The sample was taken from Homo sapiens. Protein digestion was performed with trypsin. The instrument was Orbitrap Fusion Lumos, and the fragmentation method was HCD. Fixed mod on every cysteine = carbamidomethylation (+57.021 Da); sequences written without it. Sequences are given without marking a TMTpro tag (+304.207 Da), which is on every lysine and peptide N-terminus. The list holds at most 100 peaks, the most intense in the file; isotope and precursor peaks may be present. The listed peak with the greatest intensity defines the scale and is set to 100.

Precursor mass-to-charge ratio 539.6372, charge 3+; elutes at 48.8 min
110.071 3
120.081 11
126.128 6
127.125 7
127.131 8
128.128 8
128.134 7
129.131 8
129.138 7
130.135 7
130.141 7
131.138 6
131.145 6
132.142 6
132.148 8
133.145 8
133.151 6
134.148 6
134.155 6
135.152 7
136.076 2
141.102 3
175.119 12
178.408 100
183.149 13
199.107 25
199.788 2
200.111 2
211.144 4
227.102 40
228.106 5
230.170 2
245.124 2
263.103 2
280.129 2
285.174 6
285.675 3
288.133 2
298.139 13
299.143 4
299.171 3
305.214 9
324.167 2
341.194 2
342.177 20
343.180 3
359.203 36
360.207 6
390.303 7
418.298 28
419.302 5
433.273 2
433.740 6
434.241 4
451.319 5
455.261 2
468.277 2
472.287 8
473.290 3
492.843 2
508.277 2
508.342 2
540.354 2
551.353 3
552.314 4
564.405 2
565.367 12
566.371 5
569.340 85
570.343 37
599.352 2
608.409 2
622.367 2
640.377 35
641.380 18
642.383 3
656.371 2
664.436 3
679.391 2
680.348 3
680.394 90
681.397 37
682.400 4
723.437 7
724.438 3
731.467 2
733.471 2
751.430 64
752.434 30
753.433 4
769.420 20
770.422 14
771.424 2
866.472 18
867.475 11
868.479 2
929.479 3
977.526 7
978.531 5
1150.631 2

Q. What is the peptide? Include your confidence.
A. LFDAPEAPLPSR
ID confidence: very high
Could also be: nothing close

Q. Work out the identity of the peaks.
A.
  175.12 y1
  359.20 y3
  472.29 y4
  569.34 y5
  285.17 y5++
  640.38 y6
  769.42 y7
  866.47 y8
  433.74 y8++
  418.30 b1
  565.37 b2
  680.39 b3
  751.43 b4
  977.53 b6
  245.12 y2-NH3
  341.19 y3-H2O
  342.18 y3-NH3
  455.26 y4-NH3
  552.31 y5-NH3
  622.37 y6-H2O
  390.30 a1
  723.44 a4
  183.15 int(PL-CO)
  199.11 int(PE-CO)
  211.14 int(PL)
  227.10 int(PE)
  263.10 int(FD)
  280.13 int(APE-H2O)
  298.14 int(APE)
  508.28 int(PEAPL)
  120.08 immonium F
  305.21 tag ion
  126.13 reporter
  127.13 reporter
  127.13 reporter
  128.13 reporter
  128.13 reporter
  129.13 reporter
  129.14 reporter
  130.14 reporter
  130.14 reporter
  131.14 reporter
  131.15 reporter
  132.14 reporter
  132.15 reporter
  133.15 reporter
  133.15 reporter
  134.15 reporter
  134.16 reporter
  135.15 reporter
  200.11 int(PE-CO) isotope
  228.11 int(PE) isotope
  285.68 y5++ isotope
  299.14 int(APE) isotope
  343.18 y3-NH3 isotope
  360.21 y3 isotope
  419.30 b1 isotope
  434.24 y8++ isotope
  473.29 y4 isotope
  566.37 b2 isotope
  570.34 y5 isotope
  641.38 y6 isotope
  642.38 y6 2nd isotope
  681.40 b3 isotope
  682.40 b3 2nd isotope
  724.44 a4 isotope
  752.43 b4 isotope
  753.43 b4 2nd isotope
  770.42 y7 isotope
  771.42 y7 2nd isotope
  867.48 y8 isotope
  868.48 y8 2nd isotope
  978.53 b6 isotope